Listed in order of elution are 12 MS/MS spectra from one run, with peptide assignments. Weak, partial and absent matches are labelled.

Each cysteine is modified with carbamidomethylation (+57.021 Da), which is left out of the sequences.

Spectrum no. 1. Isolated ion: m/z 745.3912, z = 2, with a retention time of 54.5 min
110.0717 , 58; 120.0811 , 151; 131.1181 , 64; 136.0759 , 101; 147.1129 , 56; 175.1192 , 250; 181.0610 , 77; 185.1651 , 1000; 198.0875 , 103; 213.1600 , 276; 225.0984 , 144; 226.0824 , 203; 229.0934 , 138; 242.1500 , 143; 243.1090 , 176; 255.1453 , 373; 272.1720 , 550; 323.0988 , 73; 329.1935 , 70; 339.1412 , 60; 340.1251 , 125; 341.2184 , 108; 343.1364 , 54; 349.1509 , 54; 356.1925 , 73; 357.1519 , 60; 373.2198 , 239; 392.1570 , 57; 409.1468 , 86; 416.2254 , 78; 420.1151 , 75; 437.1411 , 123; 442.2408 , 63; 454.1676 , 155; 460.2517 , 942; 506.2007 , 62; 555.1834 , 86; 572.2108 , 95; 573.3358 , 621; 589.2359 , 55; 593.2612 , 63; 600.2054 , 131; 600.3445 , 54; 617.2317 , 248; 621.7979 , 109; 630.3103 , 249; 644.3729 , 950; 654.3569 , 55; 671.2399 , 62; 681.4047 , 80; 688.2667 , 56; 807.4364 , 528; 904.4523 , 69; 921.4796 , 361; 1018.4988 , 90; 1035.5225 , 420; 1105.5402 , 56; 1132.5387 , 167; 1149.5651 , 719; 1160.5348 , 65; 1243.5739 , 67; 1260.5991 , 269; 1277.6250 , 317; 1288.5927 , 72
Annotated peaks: imm Y at 136.08, y1 at 175.12, a2 at 185.17, b2 at 213.16, internal NN at 229.09, internal IQ at 242.15, internal QN at 243.11, y2-NH3 at 255.15, y2 at 272.17, b3 at 341.22, internal NNN at 343.14, internal NYA at 349.15, y3-NH3 at 356.19, internal QNN at 357.15, y3 at 373.22, internal NNY at 392.16, y4-H2O at 442.24, y4 at 460.25, internal NNNY at 506.20, y5 at 573.34, y11-H2O^2 at 630.31, y6 at 644.37, y7 at 807.44, y8-NH3 at 904.45, y8 at 921.48, y9-NH3 at 1018.50, y9 at 1035.52, y10-NH3 at 1132.54, y10 at 1149.57, y11-NH3 at 1260.60, y11 at 1277.63
First choice: VIQNNNYAISTPR (prob. 0.99)
Modifications: none | Precursor error: -0.4 ppm | Precursor neutral mass: 1488.768 Da

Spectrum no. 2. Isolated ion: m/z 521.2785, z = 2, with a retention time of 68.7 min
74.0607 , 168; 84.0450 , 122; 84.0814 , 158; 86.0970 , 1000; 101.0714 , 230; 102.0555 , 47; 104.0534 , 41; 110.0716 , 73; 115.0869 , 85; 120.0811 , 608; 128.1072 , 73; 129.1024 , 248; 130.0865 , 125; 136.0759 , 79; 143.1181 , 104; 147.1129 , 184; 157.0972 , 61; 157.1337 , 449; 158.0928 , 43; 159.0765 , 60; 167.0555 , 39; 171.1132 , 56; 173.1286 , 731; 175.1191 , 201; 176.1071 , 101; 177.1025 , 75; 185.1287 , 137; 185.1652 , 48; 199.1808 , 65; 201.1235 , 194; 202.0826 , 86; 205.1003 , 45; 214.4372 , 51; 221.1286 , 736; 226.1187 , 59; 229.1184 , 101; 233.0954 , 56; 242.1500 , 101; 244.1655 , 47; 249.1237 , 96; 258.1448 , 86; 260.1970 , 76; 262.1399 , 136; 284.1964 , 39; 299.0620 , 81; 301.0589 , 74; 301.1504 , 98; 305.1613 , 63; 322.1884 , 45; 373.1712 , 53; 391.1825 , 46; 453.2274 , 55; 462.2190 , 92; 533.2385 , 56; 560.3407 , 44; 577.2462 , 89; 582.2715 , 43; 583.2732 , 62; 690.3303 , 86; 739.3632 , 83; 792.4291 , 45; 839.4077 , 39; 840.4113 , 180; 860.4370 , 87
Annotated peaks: a1 at 74.06, imm K-NH3 at 84.08, imm L/I at 86.10, imm M at 104.05, imm F at 120.08, y1-H2O at 129.10, y1-NH3 at 130.09, y1 at 147.11, a2 at 221.13, b2 at 249.12, y2 at 260.20, internal SNV at 301.15, y5 at 560.34, y7 at 792.43
First choice: TFTMSNVIK isolated at M+1 (prob. 0.60)
Precursor neutral mass: 1040.542 Da (M+1 peak)

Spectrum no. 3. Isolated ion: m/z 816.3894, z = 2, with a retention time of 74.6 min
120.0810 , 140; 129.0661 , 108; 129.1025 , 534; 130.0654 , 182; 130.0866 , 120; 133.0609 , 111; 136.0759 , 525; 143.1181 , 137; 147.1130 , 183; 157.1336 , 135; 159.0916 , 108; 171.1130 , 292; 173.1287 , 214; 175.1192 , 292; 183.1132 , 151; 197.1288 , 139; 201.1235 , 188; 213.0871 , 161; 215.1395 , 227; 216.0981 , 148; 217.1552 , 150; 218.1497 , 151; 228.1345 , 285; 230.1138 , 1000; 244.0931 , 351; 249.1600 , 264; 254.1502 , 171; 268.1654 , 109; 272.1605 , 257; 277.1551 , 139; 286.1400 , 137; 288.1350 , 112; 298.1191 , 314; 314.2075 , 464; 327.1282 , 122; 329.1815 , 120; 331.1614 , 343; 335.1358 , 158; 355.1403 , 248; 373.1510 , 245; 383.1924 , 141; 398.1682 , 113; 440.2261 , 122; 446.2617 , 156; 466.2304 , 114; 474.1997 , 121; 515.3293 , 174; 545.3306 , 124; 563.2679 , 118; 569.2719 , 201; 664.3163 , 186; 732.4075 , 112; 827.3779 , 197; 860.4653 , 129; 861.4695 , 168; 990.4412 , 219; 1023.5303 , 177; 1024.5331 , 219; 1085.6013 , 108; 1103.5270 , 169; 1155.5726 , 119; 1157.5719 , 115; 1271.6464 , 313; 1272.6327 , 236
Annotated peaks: b2 at 129.07, y1-H2O at 129.10, y1-NH3 at 130.09, imm Y at 136.08, y1 at 147.11, y2-NH3 at 201.12, a3 at 216.10, y2 at 218.15, b3 at 244.09, y3-H2O at 329.18, b5-H2O at 398.17, y5 at 563.27, y6 at 664.32, y7 at 827.38, y8 at 990.44, y9 at 1103.53
First choice: AGDATLLYYTTDEAK (prob. 0.99)
Modifications: none | Precursor error: -5.1 ppm | Precursor neutral mass: 1630.764 Da

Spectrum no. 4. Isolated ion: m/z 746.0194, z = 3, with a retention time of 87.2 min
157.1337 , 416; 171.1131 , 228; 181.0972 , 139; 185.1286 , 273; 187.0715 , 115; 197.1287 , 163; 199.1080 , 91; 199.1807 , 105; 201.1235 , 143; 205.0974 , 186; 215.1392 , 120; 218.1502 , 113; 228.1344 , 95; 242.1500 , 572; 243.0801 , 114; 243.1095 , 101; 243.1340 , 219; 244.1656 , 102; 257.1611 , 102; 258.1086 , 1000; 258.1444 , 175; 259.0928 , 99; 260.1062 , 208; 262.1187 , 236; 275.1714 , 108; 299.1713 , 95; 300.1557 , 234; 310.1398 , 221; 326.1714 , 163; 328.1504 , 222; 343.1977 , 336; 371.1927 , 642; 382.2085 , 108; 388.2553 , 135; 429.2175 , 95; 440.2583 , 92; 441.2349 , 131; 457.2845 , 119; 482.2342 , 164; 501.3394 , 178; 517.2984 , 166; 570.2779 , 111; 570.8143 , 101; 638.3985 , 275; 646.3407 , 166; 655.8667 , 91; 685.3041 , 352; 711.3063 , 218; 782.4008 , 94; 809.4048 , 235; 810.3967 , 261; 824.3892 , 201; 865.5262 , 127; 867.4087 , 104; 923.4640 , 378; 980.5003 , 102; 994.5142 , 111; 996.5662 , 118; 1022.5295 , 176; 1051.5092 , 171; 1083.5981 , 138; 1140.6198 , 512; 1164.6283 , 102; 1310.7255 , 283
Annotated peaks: y2-H2O at 257.16, y2-NH3 at 258.14, b2 at 260.11, y2 at 275.17, y3 at 388.26, y4 at 517.30, y5 at 646.34, y6 at 809.40, y8 at 1051.51
First choice: VCPTELEDLQNQYEELQK (prob. 0.90)
Modifications: only the fixed ones | Precursor error: -0.1 ppm | Precursor neutral mass: 2235.036 Da

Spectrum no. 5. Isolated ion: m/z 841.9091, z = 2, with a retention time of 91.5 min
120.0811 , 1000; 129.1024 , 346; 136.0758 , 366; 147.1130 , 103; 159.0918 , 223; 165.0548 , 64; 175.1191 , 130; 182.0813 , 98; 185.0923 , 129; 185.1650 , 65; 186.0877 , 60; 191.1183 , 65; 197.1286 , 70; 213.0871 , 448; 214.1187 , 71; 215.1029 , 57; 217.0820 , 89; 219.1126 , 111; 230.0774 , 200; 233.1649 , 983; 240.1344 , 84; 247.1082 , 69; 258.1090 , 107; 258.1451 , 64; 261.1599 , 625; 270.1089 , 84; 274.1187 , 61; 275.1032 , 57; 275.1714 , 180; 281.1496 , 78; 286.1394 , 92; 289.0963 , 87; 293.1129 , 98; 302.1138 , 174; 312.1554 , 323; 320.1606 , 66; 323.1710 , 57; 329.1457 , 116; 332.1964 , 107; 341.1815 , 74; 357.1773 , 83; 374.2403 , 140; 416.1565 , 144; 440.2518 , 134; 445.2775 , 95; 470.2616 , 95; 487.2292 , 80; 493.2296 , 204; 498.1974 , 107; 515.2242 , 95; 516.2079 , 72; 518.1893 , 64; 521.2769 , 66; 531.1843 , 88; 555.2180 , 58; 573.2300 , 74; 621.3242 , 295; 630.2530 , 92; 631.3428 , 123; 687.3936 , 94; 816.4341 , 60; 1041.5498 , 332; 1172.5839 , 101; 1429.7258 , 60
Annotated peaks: imm F at 120.08, imm Y at 136.08, imm W at 159.09, y1 at 182.08, internal PD-CO at 185.09, internal FA-CO at 191.12, internal PD at 213.09, internal NV at 214.12, internal DV at 215.10, internal TD at 217.08, internal FA at 219.11, internal DN at 230.08, a2 at 233.16, b2 at 261.16, internal DW-CO at 274.12, y2 at 281.15, internal DW at 302.11, internal PDV at 312.16, internal FAT at 320.16, internal DNV at 329.15, b3 at 332.20, internal KPD at 341.18, internal WDN at 416.16, internal VKPD at 440.25, y4 at 493.23, internal WDNV at 515.22, internal TDWD at 518.19, internal DWDN at 531.18, y5 at 621.32, b10-H2O at 1172.58
First choice: LFATDWDNVKPDVY (prob. 0.75)
Precursor neutral mass: 1681.804 Da

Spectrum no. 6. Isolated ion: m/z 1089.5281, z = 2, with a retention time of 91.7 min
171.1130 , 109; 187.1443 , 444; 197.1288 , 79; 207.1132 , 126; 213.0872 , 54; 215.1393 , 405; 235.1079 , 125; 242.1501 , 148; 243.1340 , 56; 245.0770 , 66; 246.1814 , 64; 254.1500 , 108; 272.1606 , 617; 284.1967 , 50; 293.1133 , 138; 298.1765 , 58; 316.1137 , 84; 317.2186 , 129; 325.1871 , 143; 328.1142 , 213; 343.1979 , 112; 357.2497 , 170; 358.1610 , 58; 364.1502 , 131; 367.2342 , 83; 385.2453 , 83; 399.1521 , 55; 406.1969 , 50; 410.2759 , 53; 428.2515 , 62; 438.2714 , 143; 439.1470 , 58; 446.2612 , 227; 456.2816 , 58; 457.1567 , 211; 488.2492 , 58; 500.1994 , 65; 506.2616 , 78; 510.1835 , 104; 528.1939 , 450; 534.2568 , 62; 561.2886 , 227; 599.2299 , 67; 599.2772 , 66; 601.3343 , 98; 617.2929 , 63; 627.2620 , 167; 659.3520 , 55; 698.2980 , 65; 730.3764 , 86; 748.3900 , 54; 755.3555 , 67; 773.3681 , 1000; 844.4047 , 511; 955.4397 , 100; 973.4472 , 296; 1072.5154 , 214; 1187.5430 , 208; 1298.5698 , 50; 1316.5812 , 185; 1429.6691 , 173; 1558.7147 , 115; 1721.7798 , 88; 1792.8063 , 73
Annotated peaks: internal LG at 171.11, a2 at 187.14, b2-H2O at 197.13, internal AY-CO at 207.11, internal PD at 213.09, b2 at 215.14, internal AY at 235.11, internal GIA at 242.15, internal EL at 243.13, internal ED at 245.08, y2 at 246.18, b3-H2O at 254.15, b3 at 272.16, internal LGI at 284.20, internal YE at 293.11, internal DEA at 316.11, y3 at 317.22, internal PDD at 328.11, a4 at 357.25, internal LED at 358.16, internal AYE at 364.15, b4-H2O at 367.23, b4 at 385.25, internal APDD at 399.15, internal YEL at 406.20, y4-H2O at 428.25, b5-H2O at 438.27, y4 at 446.26, b5 at 456.28, internal PDDE at 457.16, internal PDDEA at 528.19, y5 at 561.29, b6-H2O at 601.33, internal PDDEAV at 627.26, b7-H2O at 730.38, b7 at 748.39, y7-H2O at 755.36, y7 at 773.37, y8 at 844.40, y9-H2O at 955.44, y9 at 973.45, y10 at 1072.52, y11 at 1187.54, y12-H2O at 1298.57, y12 at 1316.58, y13 at 1429.67, y14 at 1558.71, y15 at 1721.78, y16 at 1792.81
First choice: TLGIAYELEDVEAPDDEAVK isolated at M+1 (prob. 0.99)
Modifications: none | Precursor neutral mass: 2177.042 Da (M+1 peak)

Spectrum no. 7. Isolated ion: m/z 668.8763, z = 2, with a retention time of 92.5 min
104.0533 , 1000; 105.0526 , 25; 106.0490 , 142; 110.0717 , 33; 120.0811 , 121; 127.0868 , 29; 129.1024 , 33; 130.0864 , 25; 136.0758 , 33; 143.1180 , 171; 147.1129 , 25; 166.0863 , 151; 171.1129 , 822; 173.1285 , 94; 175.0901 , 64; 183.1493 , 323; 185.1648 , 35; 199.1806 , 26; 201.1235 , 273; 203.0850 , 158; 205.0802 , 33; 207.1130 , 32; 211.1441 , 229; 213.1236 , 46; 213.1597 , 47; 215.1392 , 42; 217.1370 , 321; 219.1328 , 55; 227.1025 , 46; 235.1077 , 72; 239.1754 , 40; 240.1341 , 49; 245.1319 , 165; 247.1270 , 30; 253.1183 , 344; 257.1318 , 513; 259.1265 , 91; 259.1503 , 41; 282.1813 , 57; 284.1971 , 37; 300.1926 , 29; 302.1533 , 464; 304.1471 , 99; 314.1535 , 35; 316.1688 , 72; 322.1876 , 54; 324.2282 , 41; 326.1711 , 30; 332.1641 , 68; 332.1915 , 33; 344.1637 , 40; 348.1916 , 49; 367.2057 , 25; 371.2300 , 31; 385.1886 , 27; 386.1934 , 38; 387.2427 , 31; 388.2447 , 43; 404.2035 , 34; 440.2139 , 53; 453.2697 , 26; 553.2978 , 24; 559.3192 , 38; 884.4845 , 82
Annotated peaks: y1-H2O at 129.10, y1-NH3 at 130.09, y1 at 147.11, a2 at 183.15, y2-NH3 at 201.12, b2 at 211.14, b3 at 324.23, y3 at 332.19, b4 at 453.27, y5 at 559.32, y8 at 884.48
First choice: PIIEPEVNINAK (prob. 0.55)
Precursor neutral mass: 1335.738 Da

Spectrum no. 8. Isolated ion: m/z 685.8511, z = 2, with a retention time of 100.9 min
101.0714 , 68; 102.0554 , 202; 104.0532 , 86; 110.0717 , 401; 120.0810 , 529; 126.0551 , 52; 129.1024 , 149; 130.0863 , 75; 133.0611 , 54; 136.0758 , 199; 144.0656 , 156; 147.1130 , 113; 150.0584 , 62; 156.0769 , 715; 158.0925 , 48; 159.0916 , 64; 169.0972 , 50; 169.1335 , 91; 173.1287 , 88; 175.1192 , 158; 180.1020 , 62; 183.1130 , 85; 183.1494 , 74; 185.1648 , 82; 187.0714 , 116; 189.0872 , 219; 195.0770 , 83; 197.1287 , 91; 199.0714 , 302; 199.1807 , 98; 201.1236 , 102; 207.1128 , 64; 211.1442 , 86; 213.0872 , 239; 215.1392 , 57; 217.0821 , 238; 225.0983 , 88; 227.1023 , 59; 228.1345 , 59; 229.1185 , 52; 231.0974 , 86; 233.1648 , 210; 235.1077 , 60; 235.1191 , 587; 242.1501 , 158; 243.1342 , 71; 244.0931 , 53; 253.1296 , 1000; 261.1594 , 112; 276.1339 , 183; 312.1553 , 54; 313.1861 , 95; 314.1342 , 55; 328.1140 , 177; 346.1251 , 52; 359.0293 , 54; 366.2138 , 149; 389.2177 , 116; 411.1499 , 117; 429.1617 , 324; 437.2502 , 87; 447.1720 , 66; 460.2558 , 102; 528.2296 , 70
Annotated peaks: imm Q at 101.07, imm E at 102.06, imm H at 110.07, imm F at 120.08, y1 at 156.08, internal TV-CO at 173.13, internal TV-H2O at 183.11, internal LP-CO at 183.15, a2 at 189.09, b2-H2O at 199.07, internal TV at 201.12, internal LP at 211.14, internal TE-H2O at 213.09, b2 at 217.08, internal TE at 231.10, y2-H2O at 235.12, internal QL at 242.15, y2 at 253.13, internal FQ at 276.13, internal QLA at 313.19, b3-H2O at 328.11, b3 at 346.13, y3 at 366.21, internal FQL at 389.22, b4-H2O at 429.16, y4 at 437.25, b4 at 447.17, internal FQLA at 460.26, b5-H2O at 528.23
First choice: DTETVFQLALPH (prob. 0.99)
Modifications: none | Precursor error: -0.1 ppm | Precursor neutral mass: 1369.688 Da

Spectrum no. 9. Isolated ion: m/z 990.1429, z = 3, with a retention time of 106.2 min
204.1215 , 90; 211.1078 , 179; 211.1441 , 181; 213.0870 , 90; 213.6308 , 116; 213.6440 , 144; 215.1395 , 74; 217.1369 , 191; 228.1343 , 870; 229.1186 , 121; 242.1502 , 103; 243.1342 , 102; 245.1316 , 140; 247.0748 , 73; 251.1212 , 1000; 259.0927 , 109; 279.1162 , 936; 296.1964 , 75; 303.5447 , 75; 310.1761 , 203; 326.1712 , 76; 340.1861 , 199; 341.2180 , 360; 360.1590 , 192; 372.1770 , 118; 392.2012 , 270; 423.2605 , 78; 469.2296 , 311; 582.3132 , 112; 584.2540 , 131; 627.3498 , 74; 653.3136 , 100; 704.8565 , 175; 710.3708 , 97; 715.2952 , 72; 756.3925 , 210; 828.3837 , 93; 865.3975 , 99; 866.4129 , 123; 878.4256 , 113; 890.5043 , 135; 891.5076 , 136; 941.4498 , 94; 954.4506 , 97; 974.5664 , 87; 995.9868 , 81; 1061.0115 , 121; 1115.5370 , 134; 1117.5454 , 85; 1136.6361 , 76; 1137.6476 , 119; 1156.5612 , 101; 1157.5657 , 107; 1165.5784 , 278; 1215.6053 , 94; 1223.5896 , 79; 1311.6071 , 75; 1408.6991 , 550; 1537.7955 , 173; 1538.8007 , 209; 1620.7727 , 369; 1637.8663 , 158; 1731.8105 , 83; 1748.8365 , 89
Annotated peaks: internal PI at 211.14, internal DP at 213.09, internal IE-CO at 215.14, internal ML-CO at 217.14, internal IQ at 242.15, internal IE at 243.13, internal ML at 245.13, internal MD at 247.07, a2 at 251.12, internal EE at 259.09, b2 at 279.12, y2 at 310.18, internal DPI at 326.17, internal PIE at 340.19, internal LMD at 360.16, internal IEE at 372.18, b3 at 392.20, y3 at 423.26, internal PIEE at 469.23, internal PIEEI at 582.31, y5 at 627.35, y11^2 at 704.86, internal PIEEIQ at 710.37, y6 at 756.39, y14-NH3^2 at 866.41, y16^2 at 995.99, y9 at 1115.54, y19-H2O^2 at 1156.56, y19^2 at 1165.58, y11 at 1408.70, y13 at 1620.77, y14-NH3 at 1731.81, y14 at 1748.84
First choice: FMLMDPIEEIQPDHRPFDEGFLYK isolated at M+1 (prob. 0.99)
Modifications: none | Precursor neutral mass: 2967.407 Da (M+1 peak)

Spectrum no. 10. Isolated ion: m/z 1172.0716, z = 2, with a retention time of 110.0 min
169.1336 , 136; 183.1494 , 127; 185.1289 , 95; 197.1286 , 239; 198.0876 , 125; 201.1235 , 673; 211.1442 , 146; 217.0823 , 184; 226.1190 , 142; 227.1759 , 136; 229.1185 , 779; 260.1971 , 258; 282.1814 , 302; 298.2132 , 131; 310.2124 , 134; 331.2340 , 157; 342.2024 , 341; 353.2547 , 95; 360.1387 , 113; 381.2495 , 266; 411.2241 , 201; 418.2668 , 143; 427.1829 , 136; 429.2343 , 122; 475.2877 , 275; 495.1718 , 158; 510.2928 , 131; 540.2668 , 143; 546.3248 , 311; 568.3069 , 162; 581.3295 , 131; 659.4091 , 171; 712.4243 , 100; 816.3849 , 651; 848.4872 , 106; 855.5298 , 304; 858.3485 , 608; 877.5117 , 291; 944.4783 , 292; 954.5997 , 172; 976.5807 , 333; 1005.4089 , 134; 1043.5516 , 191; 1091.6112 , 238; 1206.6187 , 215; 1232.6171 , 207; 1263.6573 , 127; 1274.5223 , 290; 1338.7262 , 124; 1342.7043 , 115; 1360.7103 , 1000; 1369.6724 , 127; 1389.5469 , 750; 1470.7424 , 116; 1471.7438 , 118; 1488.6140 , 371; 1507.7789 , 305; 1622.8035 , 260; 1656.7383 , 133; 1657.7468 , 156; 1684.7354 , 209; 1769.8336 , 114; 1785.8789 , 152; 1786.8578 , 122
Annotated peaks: internal VP-CO at 169.13, internal IA at 185.13, internal VP at 197.13, a2 at 201.12, internal SE at 217.08, internal LL at 227.18, b2 at 229.12, y2 at 260.20, internal PVI at 310.21, y3 at 331.23, b3 at 342.20, internal PVIA at 381.25, b4-H2O at 411.22, y4 at 418.27, b4 at 429.23, y5 at 475.29, internal SEYD at 495.17, b5-H2O at 540.27, y6 at 546.32, y7 at 659.41, y9 at 855.53, y10 at 954.60, y13 at 1263.66, b11 at 1274.52, y14-H2O at 1342.70, y14 at 1360.71, b12 at 1389.55, b13 at 1488.61, y15 at 1507.78, y16 at 1622.80, a15 at 1656.74, a15+i at 1657.75, b15 at 1684.74, y17 at 1785.88
First choice: DLLSEYDFPGDDVPVIAGSALK + a sodium ion in place of a proton (+21.982 Da) (site open) (prob. 0.90)
Precursor neutral mass: 2342.129 Da

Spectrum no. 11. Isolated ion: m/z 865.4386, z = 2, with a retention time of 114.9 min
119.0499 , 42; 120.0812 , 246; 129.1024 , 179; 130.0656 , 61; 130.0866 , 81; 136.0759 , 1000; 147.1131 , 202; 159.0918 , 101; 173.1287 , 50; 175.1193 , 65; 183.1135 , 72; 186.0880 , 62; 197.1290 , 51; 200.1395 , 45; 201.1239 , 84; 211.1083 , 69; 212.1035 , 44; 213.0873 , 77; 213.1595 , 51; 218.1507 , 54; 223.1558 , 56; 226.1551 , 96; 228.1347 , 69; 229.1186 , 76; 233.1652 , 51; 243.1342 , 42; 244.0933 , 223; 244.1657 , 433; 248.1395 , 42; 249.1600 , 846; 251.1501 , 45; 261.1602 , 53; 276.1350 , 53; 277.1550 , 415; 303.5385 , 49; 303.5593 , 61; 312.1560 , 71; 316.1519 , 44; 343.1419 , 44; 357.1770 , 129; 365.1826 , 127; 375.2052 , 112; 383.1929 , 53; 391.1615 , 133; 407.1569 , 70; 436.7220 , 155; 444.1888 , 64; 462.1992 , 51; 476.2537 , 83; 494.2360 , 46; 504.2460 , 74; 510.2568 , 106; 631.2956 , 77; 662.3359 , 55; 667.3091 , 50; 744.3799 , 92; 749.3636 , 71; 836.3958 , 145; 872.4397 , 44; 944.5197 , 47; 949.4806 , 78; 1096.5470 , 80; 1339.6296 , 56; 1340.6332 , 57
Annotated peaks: imm F at 120.08, y1-H2O at 129.10, y1-NH3 at 130.09, imm Y at 136.08, y1 at 147.11, imm W at 159.09, internal LS-CO at 173.13, internal LS-H2O at 183.11, internal LS at 201.12, y2-H2O at 226.16, internal ID at 229.12, internal FL-CO at 233.17, internal DQ at 244.09, y2 at 244.17, internal QF-CO at 248.14, a2 at 249.16, internal FL at 261.16, internal QF at 276.14, b2 at 277.16, internal IDQ at 357.18, y3 at 375.21, internal DQF at 391.16, internal SSWT at 462.20, y4 at 476.25, internal IDQF at 504.25, y5 at 662.34, y6 at 749.36, y7 at 836.40, y8 at 949.48, y9 at 1096.55, y11 at 1339.63, y11+i at 1340.63
First choice: LYIDQFLSSWTMPK isolated at M+1 (prob. 0.99)
Modifications: none | Precursor neutral mass: 1728.863 Da (M+1 peak)

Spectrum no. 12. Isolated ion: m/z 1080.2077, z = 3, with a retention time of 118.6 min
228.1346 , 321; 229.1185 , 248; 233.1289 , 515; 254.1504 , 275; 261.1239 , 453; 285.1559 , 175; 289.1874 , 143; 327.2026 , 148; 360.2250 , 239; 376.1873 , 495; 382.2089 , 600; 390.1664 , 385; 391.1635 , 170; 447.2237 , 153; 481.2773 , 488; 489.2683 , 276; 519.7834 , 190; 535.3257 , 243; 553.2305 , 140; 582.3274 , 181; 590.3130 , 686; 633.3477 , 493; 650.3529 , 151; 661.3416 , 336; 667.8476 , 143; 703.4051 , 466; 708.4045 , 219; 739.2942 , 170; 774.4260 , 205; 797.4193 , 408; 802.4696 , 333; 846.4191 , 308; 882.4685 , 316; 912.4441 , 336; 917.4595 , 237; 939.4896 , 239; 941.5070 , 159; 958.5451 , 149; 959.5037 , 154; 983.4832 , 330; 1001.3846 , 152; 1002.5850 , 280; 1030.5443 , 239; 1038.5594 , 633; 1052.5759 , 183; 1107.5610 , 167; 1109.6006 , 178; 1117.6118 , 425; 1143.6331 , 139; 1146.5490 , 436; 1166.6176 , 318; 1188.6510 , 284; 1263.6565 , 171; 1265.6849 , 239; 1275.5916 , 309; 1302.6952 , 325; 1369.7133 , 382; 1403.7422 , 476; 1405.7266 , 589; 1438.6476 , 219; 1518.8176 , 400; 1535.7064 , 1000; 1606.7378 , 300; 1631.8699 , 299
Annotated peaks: internal GVA at 228.13, b2 at 229.12, internal QGV at 285.16, b3 at 376.19, internal PYE at 390.17, internal FDQ at 391.16, internal DFLA at 447.22, b4 at 489.27, y4 at 535.33, internal PYEY at 553.23, y5 at 650.35, b13^2 at 667.85, internal PYEYAD at 739.29, y6 at 797.42, y7 at 912.44, y8 at 983.48, b10 at 1107.56, y9 at 1146.55, b12 at 1263.66, y10 at 1275.59, b14 at 1405.73, y11 at 1438.65, b15 at 1518.82, y12 at 1535.71, y13 at 1606.74
First choice: LDFLANAPHQGVAALIAPYEYADFDQFLK isolated at M+1 (prob. 0.90)
Modifications: none | Precursor neutral mass: 3237.601 Da (M+1 peak)

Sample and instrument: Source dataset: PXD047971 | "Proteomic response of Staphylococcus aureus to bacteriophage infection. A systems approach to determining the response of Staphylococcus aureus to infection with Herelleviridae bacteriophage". The sample was prepared from Staphylococcus aureus. The study asks how a phage-resistant clinical Staphylococcus aureus strain of sequence type 239 responds to infection with a Herelleviridae phage. Exponential cultures were either infected with phage vB_SauM-515A1 at MOI 10 or left uninfected for 30 min, in three biological replicates, and analysed by proteomics alongside transcriptomics. Sample conditions: strain: SA191REV (sequence type 239); material: cells; medium: LB. Peptides were generated by digestion with trypsin. Mass spectrometer used: Q Exactive HF.